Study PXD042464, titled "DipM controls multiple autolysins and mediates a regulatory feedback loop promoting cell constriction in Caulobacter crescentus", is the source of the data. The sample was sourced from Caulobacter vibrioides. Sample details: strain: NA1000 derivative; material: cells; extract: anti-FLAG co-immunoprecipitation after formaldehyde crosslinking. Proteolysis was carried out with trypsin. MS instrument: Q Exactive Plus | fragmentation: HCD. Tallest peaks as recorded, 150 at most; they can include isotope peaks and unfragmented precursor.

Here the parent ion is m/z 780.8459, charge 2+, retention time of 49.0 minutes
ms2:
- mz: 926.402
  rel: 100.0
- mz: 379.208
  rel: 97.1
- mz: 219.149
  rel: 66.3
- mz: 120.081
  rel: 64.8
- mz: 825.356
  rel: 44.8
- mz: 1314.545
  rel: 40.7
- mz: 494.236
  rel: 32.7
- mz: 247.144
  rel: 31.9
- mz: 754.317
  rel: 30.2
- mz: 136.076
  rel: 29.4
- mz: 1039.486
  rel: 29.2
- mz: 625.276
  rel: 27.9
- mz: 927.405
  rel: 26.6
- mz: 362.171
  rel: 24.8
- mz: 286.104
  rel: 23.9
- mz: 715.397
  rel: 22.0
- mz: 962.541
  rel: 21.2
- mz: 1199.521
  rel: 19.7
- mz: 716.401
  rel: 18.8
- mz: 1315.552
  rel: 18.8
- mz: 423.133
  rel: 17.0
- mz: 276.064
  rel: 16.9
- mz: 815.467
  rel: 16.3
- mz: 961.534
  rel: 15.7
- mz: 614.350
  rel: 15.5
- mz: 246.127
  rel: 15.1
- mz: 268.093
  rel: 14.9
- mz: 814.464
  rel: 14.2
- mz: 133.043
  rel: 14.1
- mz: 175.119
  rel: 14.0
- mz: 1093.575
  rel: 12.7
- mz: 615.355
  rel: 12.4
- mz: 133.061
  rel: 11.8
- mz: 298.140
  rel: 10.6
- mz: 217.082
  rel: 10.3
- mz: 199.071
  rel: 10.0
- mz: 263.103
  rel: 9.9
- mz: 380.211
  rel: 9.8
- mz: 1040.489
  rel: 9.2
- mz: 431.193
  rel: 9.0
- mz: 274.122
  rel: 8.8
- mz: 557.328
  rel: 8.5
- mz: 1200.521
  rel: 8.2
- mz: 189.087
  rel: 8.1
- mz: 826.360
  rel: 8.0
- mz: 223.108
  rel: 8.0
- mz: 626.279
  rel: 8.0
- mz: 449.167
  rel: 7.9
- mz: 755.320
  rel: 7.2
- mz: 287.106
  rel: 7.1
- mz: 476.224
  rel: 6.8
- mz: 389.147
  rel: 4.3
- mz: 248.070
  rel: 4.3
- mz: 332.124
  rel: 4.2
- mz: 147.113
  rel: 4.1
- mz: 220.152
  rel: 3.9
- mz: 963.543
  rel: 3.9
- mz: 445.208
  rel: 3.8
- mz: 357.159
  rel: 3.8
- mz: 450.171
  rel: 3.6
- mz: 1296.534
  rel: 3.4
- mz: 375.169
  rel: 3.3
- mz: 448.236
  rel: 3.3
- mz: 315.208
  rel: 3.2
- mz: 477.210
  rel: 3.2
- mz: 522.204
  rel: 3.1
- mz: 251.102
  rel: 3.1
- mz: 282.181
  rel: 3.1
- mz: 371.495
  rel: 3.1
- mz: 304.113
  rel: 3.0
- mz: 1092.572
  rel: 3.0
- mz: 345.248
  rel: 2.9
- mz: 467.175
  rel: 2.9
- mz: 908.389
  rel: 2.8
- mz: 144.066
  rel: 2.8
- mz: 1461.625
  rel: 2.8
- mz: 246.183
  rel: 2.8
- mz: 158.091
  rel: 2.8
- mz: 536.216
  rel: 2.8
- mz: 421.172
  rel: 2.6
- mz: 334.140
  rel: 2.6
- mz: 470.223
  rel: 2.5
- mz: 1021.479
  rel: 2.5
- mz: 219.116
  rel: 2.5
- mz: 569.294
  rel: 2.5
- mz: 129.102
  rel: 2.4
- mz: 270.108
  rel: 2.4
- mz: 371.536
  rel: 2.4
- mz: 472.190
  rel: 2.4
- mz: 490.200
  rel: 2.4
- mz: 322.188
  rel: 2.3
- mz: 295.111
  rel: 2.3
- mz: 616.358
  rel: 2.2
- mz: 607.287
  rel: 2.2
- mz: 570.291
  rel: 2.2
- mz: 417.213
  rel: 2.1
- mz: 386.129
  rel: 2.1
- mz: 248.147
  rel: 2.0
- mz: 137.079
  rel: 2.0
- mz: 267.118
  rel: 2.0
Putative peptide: VFDC(cam)LTAEMN(deam)GFR
Estimated confidence: 0.99
Mods: carbamidomethylation on C4 and deamidation on N10 | Formula: C67H101N17O22S2 | Calculated mass: 1559.6749 Da | Precursor error: +1.5 ppm | Matched intensity: 68% | Bonds covered: 12 of 12 | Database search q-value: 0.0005 | Protein match: Uncharacterized protein (CCNA_00398, A0A0H3C6R0) | Species: Caulobacter vibrioides | Observed mass: 1559.677 Da | Residues the ladder does not order: none
Peak annotations: 120.081: imm(F); 133.043: imm(C(cam)); 158.091: y1-17; 175.119: y1; 219.149: a2; 220.152: a2 isotope; 246.127: int C(cam)L-28; 247.144: b2; 248.070: int DC(cam)-28; 248.147: b2 isotope; 263.103: int FD; 274.122: int C(cam)L; 276.064: int DC(cam); 322.188: y2; 357.159: int C(cam)LT-18; 362.171: b3; 375.169: int C(cam)LT; 379.208: y3; 380.211: y3 isotope; 389.147: int DC(cam)L; 423.133: int FDC(cam); 476.224: y4-18; 477.210: y4-17; 490.200: int DC(cam)LT; 494.236: y4; 522.204: b4; 536.216: int FDC(cam)L; 625.276: y5; 626.279: y5 isotope; 754.317: y6; 755.320: y6 isotope; 825.356: y7; 826.360: y7 isotope; 908.389: y8-18; 926.402: y8; 927.405: y8 isotope; 1021.479: y9-18; 1039.486: y9; 1040.489: y9 isotope; 1199.521: y10; 1200.521: y10 isotope; 1296.534: y11-18; 1314.545: y11; 1315.552: y11 isotope; 1461.625: y12